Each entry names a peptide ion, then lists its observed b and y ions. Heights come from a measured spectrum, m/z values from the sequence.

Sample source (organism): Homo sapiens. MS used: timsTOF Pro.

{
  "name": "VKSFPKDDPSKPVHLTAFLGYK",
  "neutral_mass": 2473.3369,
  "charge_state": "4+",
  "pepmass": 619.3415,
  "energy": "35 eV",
  "mz": [799.4349,781.9199,367.1976,480.2816,912.5189,310.1761,698.3872,779.4431,1245.6990,1083.0913],
  "I": [999,884,812,780,770,728,708,635,624,94],
  "ann": ["y7","b14^2+","y3","y4","y8","y2","y6","y14^2+","y11","b20^2+"]
}

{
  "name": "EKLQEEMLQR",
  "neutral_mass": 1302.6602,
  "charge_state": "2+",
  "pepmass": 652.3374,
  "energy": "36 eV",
  "mz": [676.3447,933.4459,416.2616,547.3021,258.1448,371.2289,805.3873,1046.5299],
  "I": [999,700,428,372,368,264,221,160],
  "ann": ["y5","y7","y3","y4","b2","b3","y6","y8"]
}

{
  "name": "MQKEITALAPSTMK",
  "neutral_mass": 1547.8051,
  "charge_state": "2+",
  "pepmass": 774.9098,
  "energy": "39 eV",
  "mz": [563.2858,517.2439,630.3279,634.3229,919.4918,1161.6184,260.1064,1032.5758,388.2013,731.3756,466.2330,915.4968,986.5339,379.2010,818.4440,1289.7134,747.4069,802.4128],
  "I": [999,947,805,724,663,620,412,412,379,379,374,346,331,317,308,308,185,47],
  "ann": ["y5","b4","b5","y6","y9","y11","b2","y10","b3","b6","y4","b8","b9","y3","y8","y12","y7","b7"]
}

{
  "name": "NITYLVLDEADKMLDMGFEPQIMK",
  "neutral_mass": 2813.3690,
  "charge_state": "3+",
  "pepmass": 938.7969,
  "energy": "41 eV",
  "mz": [616.3487,999.4545,745.3913,877.4197,278.1533,704.3978,228.1343,817.4818,1243.6044,1439.6731,933.4548,329.1819,867.9346,892.4597,1105.5308,519.2960,949.4811,1308.6327,688.3588,1061.5514,1055.9965,605.3293,1195.5486,1162.0728,475.2442,932.5088,1294.1283,492.2453,1080.5216,941.9410],
  "I": [999,520,500,466,453,441,416,382,382,374,357,323,315,290,285,277,277,273,269,252,235,227,214,206,197,180,172,147,122,38],
  "ann": ["y5","y17^2+","y6","y15^2+","y2","b6","b2","b7","y21^2+","y12","b16^2+","b3","b15^2+","y7","y19^2+","y4","y8","y11","b12^2+","b9","y18^2+","b5","y10","y20^2+","y8^2+","b8","y22^2+","b4","y9","y16^2+"]
}

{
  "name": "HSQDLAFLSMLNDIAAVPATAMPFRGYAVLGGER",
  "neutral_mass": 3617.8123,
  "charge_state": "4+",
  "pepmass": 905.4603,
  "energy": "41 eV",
  "mz": [762.3930,896.9618,736.8456,812.9169,400.1903,982.0145,848.4354,799.3734,468.1837,1017.5331,828.9061,912.4574,1188.6101,946.4960,1074.0752,581.2678,921.4789,999.4894,1131.5886,652.3049,1130.5299,1245.1521,1472.6838],
  "I": [999,993,830,713,608,596,508,491,479,479,456,444,444,397,374,368,345,310,298,251,216,216,193],
  "ann": ["y14^2+","y17^2+","b13^2+","y15^2+","b7^2+","y19^2+","y16^2+","b7","b4","y20^2+","b15^2+","b8","y23^2+","y18^2+","y21^2+","b5","y9","b9","y22^2+","b6","b10","y24^2+","b13"]
}

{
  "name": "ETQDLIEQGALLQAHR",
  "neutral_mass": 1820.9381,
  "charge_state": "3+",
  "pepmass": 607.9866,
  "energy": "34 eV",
  "mz": [700.3512,383.2150,312.1779,561.8044,587.2672,808.4788,737.4417,865.5002,511.2736,993.5588,624.3576,829.3938,1122.6014],
  "I": [999,978,884,864,791,791,780,770,708,416,250,229,104],
  "ann": ["b6","y3","y2","y10^2+","b5","y7","y6","y8","y4","y9","y5","b7","y10"]
}

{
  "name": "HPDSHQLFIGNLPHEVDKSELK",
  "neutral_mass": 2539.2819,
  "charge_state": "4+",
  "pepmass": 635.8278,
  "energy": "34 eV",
  "mz": [351.6513,481.7276,574.2368,863.4622,389.2395,476.2715,623.8018,542.7853,1181.6161,591.3117,680.3439,604.3665,815.3795,818.4618,260.1969,235.1190,719.3934,1084.5634,947.5044,962.4479,702.2954],
  "I": [999,796,781,781,683,668,668,654,646,623,586,533,533,533,496,466,466,458,436,330,308],
  "ann": ["b6^2+","b8^2+","b5","y15^2+","y3","y4","b11^2+","y9^2+","y10","y10^2+","b12^2+","y5","b7","y7","y2","b2","y6","y9","y8","b8","b6"]
}

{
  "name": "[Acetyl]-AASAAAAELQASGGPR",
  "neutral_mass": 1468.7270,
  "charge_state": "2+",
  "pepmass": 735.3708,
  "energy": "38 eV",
  "mz": [556.2726,386.2146,414.1983,485.2354,672.3423,473.2467,544.2838,985.5062,1056.5432,1198.6174,343.1612,785.4265,1127.5803,914.4690],
  "I": [999,718,718,704,570,563,456,449,436,416,409,295,275,148],
  "ann": ["b7","y4","b5","b6","y7","y5","y6","y10","y11","y13","b4","y8","y12","y9"]
}

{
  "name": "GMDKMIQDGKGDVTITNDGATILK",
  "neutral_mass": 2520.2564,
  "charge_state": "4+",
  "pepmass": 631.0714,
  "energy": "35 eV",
  "mz": [638.7867,717.4141,932.5048,563.2316,602.3872,676.3157,804.3743,709.3803,432.1911,831.4570,416.2322],
  "I": [999,771,760,695,619,586,532,521,467,369,98],
  "ann": ["b12^2+","y7","y9","b5","y6","b6","b7","y14^2+","b4","y8","y8^2+"]
}